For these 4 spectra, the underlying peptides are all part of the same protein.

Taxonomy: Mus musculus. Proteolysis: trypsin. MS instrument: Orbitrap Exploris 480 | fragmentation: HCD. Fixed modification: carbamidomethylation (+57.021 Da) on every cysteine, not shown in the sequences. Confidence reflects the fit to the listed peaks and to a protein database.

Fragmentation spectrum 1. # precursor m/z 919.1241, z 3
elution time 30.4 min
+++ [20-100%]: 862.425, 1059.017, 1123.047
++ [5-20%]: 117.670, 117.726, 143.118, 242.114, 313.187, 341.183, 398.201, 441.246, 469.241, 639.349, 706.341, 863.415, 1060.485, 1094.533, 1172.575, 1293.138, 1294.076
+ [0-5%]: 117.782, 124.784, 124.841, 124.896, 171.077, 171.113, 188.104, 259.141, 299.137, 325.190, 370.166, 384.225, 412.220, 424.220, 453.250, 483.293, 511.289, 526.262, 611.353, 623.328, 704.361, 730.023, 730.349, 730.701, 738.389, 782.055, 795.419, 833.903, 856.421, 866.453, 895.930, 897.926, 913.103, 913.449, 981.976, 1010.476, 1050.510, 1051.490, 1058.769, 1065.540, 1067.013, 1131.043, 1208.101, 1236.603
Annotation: 1059.017 is y25 2+; 862.425 is y31 3+; 1123.047 is y27 2+; 469.241 is y11 2+; 341.183 is b4; 242.114 is int P[Oxidation]GA; 1172.575 is y28 2+; 1094.533 is y26 2+; 313.187 is a4; 1293.138 is y31 2+; 639.349 is b8; 143.118 is a2; 1010.476 is y24 2+; 981.976 is y23 2+; 611.353 is a8; 483.293 is a6; 171.077 is int P[Oxidation]G; 511.289 is b6; 1236.603 is y30 2+; 412.220 is b5; 384.225 is a5; 897.926 is y21 2+; 833.903 is y19 2+; 704.361 is y16 2+; 1208.101 is y29 2+; 1050.510 is y25-NH3 2+; 795.419 is y9; 913.449 is precursor-NH3 3+; 171.113 is b2; 866.453 is y10; 738.389 is y8; 623.328 is y7-H2O; 299.137 is int GPSG; 325.190 is int VGAP; 1065.540 is y13
Peptide call: GIP[Oxidation]GAVGAPGPAGASGDRGEAGAAGPSGPAGPR
Estimated confidence: 90%
Other possibilities: none in contention

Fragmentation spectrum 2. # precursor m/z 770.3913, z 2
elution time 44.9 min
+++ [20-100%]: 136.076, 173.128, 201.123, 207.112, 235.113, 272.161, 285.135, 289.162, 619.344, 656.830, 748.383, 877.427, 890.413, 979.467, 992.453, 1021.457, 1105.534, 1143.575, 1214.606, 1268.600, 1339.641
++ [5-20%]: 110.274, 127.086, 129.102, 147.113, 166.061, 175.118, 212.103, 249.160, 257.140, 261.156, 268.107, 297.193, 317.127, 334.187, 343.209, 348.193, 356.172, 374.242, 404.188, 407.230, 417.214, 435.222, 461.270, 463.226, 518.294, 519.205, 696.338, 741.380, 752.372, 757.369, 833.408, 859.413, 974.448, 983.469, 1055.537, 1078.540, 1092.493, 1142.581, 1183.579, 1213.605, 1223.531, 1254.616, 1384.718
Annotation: 173.128 is a2; 992.453 is y9; 201.123 is b2; 1105.534 is y10; 272.161 is b3; 1339.641 is y12; 1268.600 is y11; 877.427 is y8; 136.076 is Imm-Y; 619.344 is y6; 748.383 is y7; 435.222 is b4; 518.294 is y5; 407.230 is a4; 261.156 is y2; 129.102 is y1-H2O; 461.270 is y4; 147.113 is y1; 974.448 is y9-H2O; 417.214 is b4-H2O; 348.193 is int IAY; 859.413 is y8-H2O; 374.242 is y3
Peptide call: SIAYLDEETGSLNK
Estimated confidence: 90%
Other possibilities: none in contention

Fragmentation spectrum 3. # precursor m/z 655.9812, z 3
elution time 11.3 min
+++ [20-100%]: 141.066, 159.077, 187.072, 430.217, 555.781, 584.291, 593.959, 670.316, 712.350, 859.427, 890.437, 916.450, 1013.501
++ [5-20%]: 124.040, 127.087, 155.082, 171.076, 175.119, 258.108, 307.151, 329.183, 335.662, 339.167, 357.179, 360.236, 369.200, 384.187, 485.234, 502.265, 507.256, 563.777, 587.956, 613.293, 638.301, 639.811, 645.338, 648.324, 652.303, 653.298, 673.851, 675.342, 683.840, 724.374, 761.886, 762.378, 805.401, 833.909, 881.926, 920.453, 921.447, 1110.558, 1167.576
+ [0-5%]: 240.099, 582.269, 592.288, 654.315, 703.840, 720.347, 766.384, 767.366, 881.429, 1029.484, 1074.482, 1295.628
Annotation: 593.959 is y19 3+; 890.437 is y19 2+; 1013.501 is y10; 555.781 is y11 2+; 159.077 is a2; 712.350 is y15 2+; 584.291 is y12 2+; 187.072 is b2; 859.427 is y8; 916.450 is y9; 430.217 is y8 2+; 1167.576 is y12; 1110.558 is y11; 762.378 is y7; 833.909 is y18 2+; 639.811 is y13-NH3 2+; 805.401 is y17 2+; 507.256 is y10 2+; 761.886 is y16 2+; 675.342 is y6; 171.076 is int P[Oxidation]G; 155.082 is int GP; 127.087 is int GP-CO; 258.108 is int P[Oxidation]GS; 175.119 is y1; 357.179 is int P[Oxidation]GSV; 339.167 is int PGPS; 648.324 is y13 2+; 485.234 is int P[Oxidation]GSVGA; 683.840 is y14 2+; 881.926 is y19-NH3 2+; 360.236 is y3; 240.099 is int P[Oxidation]GS-H2O; 1295.628 is y13; 881.429 is y19-H2O 2+; 703.840 is y15-NH3 2+
Peptide call: GEP[Oxidation]GSVGAQGPPGPSGEEGKR
Estimated confidence: 90%
Other possibilities: none in contention

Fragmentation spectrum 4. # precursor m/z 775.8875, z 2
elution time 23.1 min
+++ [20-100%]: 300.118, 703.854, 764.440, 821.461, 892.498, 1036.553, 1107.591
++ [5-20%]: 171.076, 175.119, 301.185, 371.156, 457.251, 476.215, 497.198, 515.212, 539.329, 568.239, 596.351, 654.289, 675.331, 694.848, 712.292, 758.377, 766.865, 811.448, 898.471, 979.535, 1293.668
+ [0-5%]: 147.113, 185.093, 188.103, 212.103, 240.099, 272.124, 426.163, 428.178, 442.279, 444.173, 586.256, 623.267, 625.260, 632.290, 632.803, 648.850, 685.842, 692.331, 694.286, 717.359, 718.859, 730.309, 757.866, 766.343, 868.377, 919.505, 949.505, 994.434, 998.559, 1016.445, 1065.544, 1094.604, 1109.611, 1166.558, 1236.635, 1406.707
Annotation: 703.854 is y16 2+; 821.461 is y9; 1036.553 is y12; 1107.591 is y13; 300.118 is int P[Oxidation]GE; 764.440 is y8; 892.498 is y10; 979.535 is y11; 694.848 is y16-H2O 2+; 596.351 is y6; 539.329 is y5; 371.156 is int P[Oxidation]GEA; 497.198 is b6-H2O; 171.076 is int P[Oxidation]G; 515.212 is b6; 766.865 is precursor-H2O 2+; 175.119 is y1; 1293.668 is y15; 712.292 is b9-H2O; 428.178 is int P[Oxidation]GEAG; 730.309 is b9; 1406.707 is y16; 426.163 is b5-H2O; 240.099 is b3-H2O; 1236.635 is y14; 442.279 is y4; 444.173 is b5; 994.434 is b13-H2O
Peptide call: GSP[Oxidation]GEAGSAGPAGPPGLR
Estimated confidence: 90%
Other possibilities: none in contention

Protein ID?
Collagen alpha-2(I) chain (Col1a2, Q01149).

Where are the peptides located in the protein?
GEPGSVGAQGPPGPSGEEGKR (367-387), GSPGEAGSAGPAGPPGLR (388-405), GIPGAVGAPGPAGASGDRGEAGAAGPSGPAGPR (682-714), SIAYLDEETGSLNK (1281-1294).

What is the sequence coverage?
86/1372 residues (6%).